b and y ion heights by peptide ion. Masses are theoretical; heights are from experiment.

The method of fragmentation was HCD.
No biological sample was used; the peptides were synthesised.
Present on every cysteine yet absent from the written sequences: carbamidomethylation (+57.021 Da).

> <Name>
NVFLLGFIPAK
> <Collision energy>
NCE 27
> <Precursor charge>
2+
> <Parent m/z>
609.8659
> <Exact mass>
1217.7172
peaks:
{"mz": 1005.613, "i": 100} y9
{"mz": 904.529, "i": 3} b8
{"mz": 858.545, "i": 39} y8
{"mz": 791.445, "i": 5} b7
{"mz": 745.461, "i": 60} y7
{"mz": 644.377, "i": 3} b6
{"mz": 632.377, "i": 73} y6
{"mz": 587.355, "i": 8} b5
{"mz": 575.355, "i": 7} y5
{"mz": 503.310, "i": 3} y9++
{"mz": 474.271, "i": 25} b4
{"mz": 428.287, "i": 11} y4
{"mz": 373.234, "i": 1} y7++
{"mz": 361.187, "i": 65} b3
{"mz": 315.203, "i": 82} y3
{"mz": 218.150, "i": 3} y2
{"mz": 214.119, "i": 71} b2
{"mz": 147.113, "i": 6} y1
$$$$

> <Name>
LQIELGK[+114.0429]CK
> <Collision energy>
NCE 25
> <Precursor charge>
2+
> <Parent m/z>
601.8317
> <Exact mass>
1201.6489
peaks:
{"mz": 1089.572, "i": 2} y8
{"mz": 961.514, "i": 100} y7
{"mz": 896.520, "i": 3} b7
{"mz": 848.429, "i": 48} y6
{"mz": 719.387, "i": 28} y5
{"mz": 606.303, "i": 39} y4
{"mz": 597.361, "i": 6} b5
{"mz": 549.281, "i": 5} y3
{"mz": 545.290, "i": 13} y8++
{"mz": 484.277, "i": 14} b4
{"mz": 481.260, "i": 9} y7++
{"mz": 355.234, "i": 15} b3
{"mz": 307.143, "i": 6} y2
{"mz": 242.150, "i": 80} b2
{"mz": 147.113, "i": 6} y1
$$$$

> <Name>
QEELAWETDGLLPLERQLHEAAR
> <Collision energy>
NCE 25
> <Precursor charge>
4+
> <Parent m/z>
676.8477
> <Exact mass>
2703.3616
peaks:
{"mz": 1272.574, "i": 2} b11
{"mz": 1159.490, "i": 6} b10
{"mz": 1103.074, "i": 3} y19++
{"mz": 1067.556, "i": 5} y18++
{"mz": 974.516, "i": 12} y17++
{"mz": 909.995, "i": 34} y16++
{"mz": 886.394, "i": 6} b7
{"mz": 859.471, "i": 26} y15++
{"mz": 816.427, "i": 4} y21+++
{"mz": 801.957, "i": 28} y14++
{"mz": 773.413, "i": 5} y20+++
{"mz": 757.352, "i": 7} b6
{"mz": 735.719, "i": 23} y19+++
{"mz": 716.905, "i": 27} y12++
{"mz": 712.039, "i": 36} y18+++
{"mz": 660.363, "i": 100} y11++
{"mz": 650.013, "i": 20} y17+++
{"mz": 611.836, "i": 4} y10++
{"mz": 606.999, "i": 20} y16+++
{"mz": 583.295, "i": 2} y5
{"mz": 573.316, "i": 3} y15+++
{"mz": 571.272, "i": 8} b5
{"mz": 555.294, "i": 2} y9++
{"mz": 534.974, "i": 7} y14+++
{"mz": 500.235, "i": 3} b4
{"mz": 478.272, "i": 6} y12+++
{"mz": 446.236, "i": 2} y4
{"mz": 440.577, "i": 10} y11+++
{"mz": 387.151, "i": 3} b3
{"mz": 258.108, "i": 7} b2
$$$$